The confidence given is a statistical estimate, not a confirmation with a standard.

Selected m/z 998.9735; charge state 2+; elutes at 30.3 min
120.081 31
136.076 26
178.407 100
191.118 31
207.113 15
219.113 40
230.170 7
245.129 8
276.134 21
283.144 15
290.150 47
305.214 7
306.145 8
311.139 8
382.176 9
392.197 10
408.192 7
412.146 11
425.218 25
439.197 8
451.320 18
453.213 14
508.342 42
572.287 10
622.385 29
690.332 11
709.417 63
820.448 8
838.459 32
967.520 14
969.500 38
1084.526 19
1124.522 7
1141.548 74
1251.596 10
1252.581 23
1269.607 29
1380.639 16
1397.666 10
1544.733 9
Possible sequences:
  FAAYFQQGDMESNGK(tmtpro) - 0.99
Error: +0.2 ppm
Explained intensity: 80%
Cleavages seen: 13 of 14
From protein: Glucose-6-phosphate isomerase (GPI, P06744)
Protein positions: 348-362
Taxon: Homo sapiens
Residues whose order the peaks leave open: F1-A2
Peak assignments: 451.320: y1, 508.342: y2, 622.385: y3, 709.417: y4, 838.459: y5, 969.500: y6, 1084.526: y7, 1141.548: y8, 1269.607: y9, 1397.666: y10, 1544.733: y11, 219.113: b2, 290.150: b3, 453.213: b4, 820.448: y5-H2O, 1124.522: y8-NH3, 1251.596: y9-H2O, 1252.581: y9-NH3, 1380.639: y10-NH3, 690.332: y10-H2O²⁺, 191.118: a2, 425.218: a4, 276.134: int. FQ, 283.144: int. YF-CO, 306.145: int. AAY, 311.139: int. YF, 382.176: int. AYF, 439.197: int. YFQ, 120.081: imm(F), 136.076: imm(Y), 305.214: whole tag

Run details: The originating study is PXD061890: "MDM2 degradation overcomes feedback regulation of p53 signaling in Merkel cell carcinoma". Organism of origin: Homo sapiens. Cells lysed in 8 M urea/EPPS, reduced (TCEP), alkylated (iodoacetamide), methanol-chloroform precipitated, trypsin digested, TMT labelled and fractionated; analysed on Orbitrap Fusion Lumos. Proteins were cut into peptides with trypsin. Recorded with HCD fragmentation (instrument: Orbitrap Fusion Lumos).